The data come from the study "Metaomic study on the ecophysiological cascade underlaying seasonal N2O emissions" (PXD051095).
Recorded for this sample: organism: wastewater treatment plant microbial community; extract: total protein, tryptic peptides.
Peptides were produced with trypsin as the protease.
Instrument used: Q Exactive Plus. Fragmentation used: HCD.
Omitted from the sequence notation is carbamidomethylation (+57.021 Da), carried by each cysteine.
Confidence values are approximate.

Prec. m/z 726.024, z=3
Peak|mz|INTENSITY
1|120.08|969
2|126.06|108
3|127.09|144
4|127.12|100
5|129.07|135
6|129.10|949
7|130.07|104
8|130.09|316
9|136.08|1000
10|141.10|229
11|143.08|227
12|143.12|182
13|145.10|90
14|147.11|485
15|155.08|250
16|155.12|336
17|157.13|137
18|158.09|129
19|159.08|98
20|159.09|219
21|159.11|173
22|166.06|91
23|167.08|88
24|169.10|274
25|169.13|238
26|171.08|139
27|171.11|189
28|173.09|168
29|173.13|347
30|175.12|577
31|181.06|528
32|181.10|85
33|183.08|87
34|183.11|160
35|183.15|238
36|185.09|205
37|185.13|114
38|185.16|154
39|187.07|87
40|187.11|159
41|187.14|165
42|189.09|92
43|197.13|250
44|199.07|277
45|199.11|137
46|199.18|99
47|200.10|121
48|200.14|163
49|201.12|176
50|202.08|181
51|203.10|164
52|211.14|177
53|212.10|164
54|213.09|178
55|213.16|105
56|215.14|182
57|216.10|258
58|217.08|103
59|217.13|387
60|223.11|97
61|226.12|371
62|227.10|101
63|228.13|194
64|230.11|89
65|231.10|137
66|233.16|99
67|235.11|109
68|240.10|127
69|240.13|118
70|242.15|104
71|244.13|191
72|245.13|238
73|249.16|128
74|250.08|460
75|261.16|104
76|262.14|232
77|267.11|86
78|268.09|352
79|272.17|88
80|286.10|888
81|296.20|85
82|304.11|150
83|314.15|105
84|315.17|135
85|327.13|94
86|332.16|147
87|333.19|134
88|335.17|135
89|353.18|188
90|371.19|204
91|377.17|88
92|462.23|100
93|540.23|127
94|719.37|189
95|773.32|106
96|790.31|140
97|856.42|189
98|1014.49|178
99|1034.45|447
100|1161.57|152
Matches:
* AATESQLSNLFSAHGTVESAR, probability 0.90
Modifications: none
Molecular formula: C91H146N28O34
Monoisotopic mass: 2175.0556 Da
Matched intensity: 17%
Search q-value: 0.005
Measured neutral mass: 2175.050 Da
Termini: one end was not made by the enzyme
Order not fixed by the main ion series: E4-L10, S12-A13, G15-V17, S19-A20
Peak annotations:
120.08  immonium F
175.12  y1
226.12  b3-H2O
143.08  b2
244.13  b3
719.37  y7
856.42  y8
1014.49  y10
1161.57  y11
333.19  y3
158.09  y1-NH3
462.23  y4
223.11  y4-NH3^2